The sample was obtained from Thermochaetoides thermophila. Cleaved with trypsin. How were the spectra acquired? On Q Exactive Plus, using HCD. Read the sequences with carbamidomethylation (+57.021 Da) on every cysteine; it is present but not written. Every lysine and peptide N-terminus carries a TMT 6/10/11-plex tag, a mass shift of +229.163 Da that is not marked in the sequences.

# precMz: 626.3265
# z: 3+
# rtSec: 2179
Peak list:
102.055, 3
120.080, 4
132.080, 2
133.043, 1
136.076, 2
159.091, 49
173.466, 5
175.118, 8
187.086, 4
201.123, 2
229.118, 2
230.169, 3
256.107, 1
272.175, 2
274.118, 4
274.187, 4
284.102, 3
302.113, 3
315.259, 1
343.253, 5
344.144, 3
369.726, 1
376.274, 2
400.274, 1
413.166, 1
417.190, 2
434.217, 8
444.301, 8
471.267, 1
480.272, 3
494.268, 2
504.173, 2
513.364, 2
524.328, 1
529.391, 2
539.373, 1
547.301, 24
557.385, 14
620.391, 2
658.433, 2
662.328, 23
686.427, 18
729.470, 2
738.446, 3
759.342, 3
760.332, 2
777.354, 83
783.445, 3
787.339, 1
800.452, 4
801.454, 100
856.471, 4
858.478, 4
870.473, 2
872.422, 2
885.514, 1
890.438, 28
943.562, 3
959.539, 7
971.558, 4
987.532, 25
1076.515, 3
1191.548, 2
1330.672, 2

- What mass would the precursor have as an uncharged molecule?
  (m/z − 1.00728) × 3 = 1875.958 Da.

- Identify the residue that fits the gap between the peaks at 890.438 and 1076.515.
  With a residue mass of 186.079, tryptophan (W) matches the gap of 186.077.

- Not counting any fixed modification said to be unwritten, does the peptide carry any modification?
  Modifications to report: none.

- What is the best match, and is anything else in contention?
  1. LTLEDWLDDLCVR: 0.99

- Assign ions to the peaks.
  y_1+ = 175.118, y_2+ = 274.187, y_3+ = 434.217, y_4+ = 547.301, y_5+ = 662.328, y_6+ = 777.354, y_7+ = 890.438, y_8+ = 1076.515, y_9+ = 1191.548, b_1+ = 343.253, b_2+ = 444.301, b_3+ = 557.385, b_4+ = 686.427, b_5+ = 801.454, b_6+ = 987.532, b_9+ = 1330.672, y_3-NH3+ = 417.190, y_6-H2O+ = 759.342, y_6-NH3+ = 760.332, y_7-H2O+ = 872.422, b_3-H2O+ = 539.373, b_5-H2O+ = 783.445, a_1+ = 315.259, a_3+ = 529.391, a_4+ = 658.433, a_6+ = 959.539, internal LD-CO = 201.123, internal LD = 229.118, internal DW-CO = 274.118, internal DW = 302.113, internal LDD = 344.144, internal DDLC = 504.173, E immonium = 102.055, C(cam) immonium = 133.043, W immonium = 159.091, whole tag = 230.169

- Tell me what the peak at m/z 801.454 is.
  The peak at m/z 801.454 is assigned to b_5+, which represents the first 5 residues (LTLED), charge 1+.

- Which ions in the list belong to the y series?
  y1, y2, y3, y4, y5, y6, y7, y8 and y9.